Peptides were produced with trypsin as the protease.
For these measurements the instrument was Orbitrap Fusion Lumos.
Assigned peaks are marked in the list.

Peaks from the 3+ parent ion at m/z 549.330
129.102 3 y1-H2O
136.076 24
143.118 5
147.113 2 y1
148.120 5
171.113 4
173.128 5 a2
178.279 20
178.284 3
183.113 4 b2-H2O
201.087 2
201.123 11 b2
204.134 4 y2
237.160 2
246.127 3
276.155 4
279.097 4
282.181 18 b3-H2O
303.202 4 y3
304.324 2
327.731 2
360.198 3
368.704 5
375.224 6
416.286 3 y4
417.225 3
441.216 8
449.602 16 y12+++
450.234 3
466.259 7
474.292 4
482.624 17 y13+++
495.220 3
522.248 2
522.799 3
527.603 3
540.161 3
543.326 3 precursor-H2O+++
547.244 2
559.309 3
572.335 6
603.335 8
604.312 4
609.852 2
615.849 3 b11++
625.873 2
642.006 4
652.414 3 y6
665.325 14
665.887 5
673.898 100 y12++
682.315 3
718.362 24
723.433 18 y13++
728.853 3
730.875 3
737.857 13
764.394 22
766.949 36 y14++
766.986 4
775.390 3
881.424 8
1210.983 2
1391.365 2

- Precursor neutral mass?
  1644.968 Da, which is the difference m/z − 1.00728 multiplied by 3.

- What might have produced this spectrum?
  * ISVPVNRVEHVIVGK, probability 0.99